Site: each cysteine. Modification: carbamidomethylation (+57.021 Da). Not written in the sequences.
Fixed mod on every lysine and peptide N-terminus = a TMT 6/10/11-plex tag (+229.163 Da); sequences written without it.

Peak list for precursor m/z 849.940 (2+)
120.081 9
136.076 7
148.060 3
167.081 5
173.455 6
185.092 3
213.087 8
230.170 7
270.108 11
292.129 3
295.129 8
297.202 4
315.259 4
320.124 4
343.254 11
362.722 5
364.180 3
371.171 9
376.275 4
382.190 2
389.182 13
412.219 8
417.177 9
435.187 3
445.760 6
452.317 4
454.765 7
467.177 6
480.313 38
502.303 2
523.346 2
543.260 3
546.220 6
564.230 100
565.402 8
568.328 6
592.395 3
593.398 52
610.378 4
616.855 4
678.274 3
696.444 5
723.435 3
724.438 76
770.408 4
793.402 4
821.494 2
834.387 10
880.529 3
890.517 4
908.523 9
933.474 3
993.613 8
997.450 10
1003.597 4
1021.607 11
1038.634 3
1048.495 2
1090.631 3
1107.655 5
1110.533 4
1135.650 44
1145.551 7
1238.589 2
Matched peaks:
120.081  F immonium
148.060  y1
167.081  PS-H2O internal
185.092  PS internal
213.087  PD internal
230.170  tag ion
270.108  PDG internal
295.129  y2
315.259  a1
320.124  DGF internal
343.254  b1
382.190  HIM internal
412.219  PSLN internal
417.177  PDGF internal
445.760  b6-H2O^2
452.317  a2
454.765  b6^2
467.177  y4
480.313  b2
502.303  b7-H2O^2
546.220  y5-H2O
564.230  y5
565.402  a3
568.328  b8^2
593.398  b3
616.855  b9^2
678.274  y6
696.444  a4
724.438  b4
821.494  b5
880.529  a6
890.517  b6-H2O
908.523  b6
993.613  a7
1003.597  b7-H2O
1021.607  b7
1107.655  a8
1135.650  b8
Possible sequences: {"IHIMPSLNPDGFE": "99%"}
Modifications: only the fixed ones; Elemental formula: C74[13C]4H120N17[15N]O22S; Explained intensity: 81%; Backbone bonds with an ion: 11 of 12; Taxon: Homo sapiens; Cleavage: one end was not made by the enzyme

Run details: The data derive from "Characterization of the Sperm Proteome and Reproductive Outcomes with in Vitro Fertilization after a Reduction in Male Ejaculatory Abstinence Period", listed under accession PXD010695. The sample was obtained from Homo sapiens. Conditions of this sample: material: sperm from semen; clinical group: normal. The peptides result from digestion with trypsin. The measurements used Orbitrap Fusion as the mass spectrometer and HCD for fragmentation.